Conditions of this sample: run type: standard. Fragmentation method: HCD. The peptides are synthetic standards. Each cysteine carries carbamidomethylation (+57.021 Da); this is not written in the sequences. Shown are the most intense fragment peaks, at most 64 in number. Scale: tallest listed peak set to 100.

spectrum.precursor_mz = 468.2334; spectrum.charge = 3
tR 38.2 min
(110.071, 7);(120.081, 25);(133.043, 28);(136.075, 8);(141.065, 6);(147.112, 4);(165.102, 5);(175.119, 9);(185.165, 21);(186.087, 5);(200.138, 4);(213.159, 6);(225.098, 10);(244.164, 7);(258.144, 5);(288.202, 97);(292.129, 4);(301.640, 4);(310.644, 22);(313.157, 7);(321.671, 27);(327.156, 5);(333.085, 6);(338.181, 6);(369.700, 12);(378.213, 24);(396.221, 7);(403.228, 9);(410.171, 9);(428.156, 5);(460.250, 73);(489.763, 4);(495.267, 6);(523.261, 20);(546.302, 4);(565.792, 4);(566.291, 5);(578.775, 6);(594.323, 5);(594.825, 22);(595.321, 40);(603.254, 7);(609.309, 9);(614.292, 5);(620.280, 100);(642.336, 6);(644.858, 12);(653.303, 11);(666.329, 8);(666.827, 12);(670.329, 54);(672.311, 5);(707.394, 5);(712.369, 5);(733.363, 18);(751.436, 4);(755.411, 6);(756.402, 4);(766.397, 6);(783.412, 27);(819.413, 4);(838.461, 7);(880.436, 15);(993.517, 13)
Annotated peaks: H immonium 110.071, F immonium 120.081, C(cam) immonium 133.043, y1 175.119, b2 186.087, int. SH 225.098, y2 288.202, y5-H2O^2+ 301.640, y5^2+ 310.644, b6-NH3^2+ 327.156, int. CGD 333.085, int. SHI 338.181, y3 403.228, y4 460.250, a5 495.267, b5 523.261, y9^2+ 565.792, y9^2+ isotope 566.291, y5-NH3 603.254, y10^2+ 609.309, y5 620.280, a6 642.336, b6-NH3 653.303, y11^2+ 666.329, y11^2+ isotope 666.827, b6 670.329, y6 733.363, b7 783.412, y7 880.436, y8 993.517
Putative peptide: ANSHIFLCGDLR (confident)
Formula: C60H95N19O18S | Share of listed intensity explained: 67% | Bonds covered: 11 of 11 | Residues whose order the peaks leave open: none